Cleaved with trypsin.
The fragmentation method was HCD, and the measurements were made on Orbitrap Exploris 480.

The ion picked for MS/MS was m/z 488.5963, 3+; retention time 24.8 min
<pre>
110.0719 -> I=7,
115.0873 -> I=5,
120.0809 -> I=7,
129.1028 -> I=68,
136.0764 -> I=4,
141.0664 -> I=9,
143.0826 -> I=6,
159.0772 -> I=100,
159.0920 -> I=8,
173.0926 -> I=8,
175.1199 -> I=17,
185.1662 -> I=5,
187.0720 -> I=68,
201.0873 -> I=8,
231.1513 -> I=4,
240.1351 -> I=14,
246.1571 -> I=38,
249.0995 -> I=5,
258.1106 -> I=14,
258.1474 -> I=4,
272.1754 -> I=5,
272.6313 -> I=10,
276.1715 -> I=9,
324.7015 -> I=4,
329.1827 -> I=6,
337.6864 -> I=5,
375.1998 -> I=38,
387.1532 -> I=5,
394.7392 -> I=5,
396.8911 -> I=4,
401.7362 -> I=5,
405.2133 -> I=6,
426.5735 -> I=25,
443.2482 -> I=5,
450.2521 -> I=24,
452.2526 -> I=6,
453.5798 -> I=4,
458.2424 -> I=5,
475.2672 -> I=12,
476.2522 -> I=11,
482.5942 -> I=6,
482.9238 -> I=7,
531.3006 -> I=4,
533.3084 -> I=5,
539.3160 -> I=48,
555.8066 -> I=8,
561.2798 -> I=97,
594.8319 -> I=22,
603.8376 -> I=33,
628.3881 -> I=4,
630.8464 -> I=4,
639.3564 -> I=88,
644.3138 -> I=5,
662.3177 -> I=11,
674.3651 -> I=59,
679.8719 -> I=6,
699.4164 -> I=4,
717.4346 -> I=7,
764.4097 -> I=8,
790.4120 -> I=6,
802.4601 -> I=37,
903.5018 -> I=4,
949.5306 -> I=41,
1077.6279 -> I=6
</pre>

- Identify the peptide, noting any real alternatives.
  DAAEKFKLWEAR
Probability: 99%

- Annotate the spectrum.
  internal-AA-28	115.0873
immonium F	120.0809
internal-AA	143.0826
a2	159.0772
immonium W	159.0920
internal-AE-28	173.0926
y1	175.1199
b2	187.0720
internal-AE	201.0873
internal-EK-18	240.1351
y2	246.1571
b3	258.1106
internal-EK	258.1474
y4-17(2+)	272.6313
internal-KF	276.1715
internal-AEK	329.1827
y5(2+)	337.6864
y3	375.1998
b4	387.1532
y6(2+)	401.7362
internal-EKF	405.2133
y10(3+)	426.5735
b8-18(2+)	443.2482
y11(3+)	450.2521
b8(2+)	452.2526
y7(2+)	475.2672
internal-AEKF	476.2522
p-18(3+)	482.5942
p-17(3+)	482.9238
internal-EKFK	533.3084
y8(2+)	539.3160
y4	561.2798
y9-18(2+)	594.8319
y9(2+)	603.8376
y10-17(2+)	630.8464
y10(2+)	639.3564
b6	662.3177
y5	674.3651
b7	790.4120
y6	802.4601
b8	903.5018
y7	949.5306
y8	1077.6279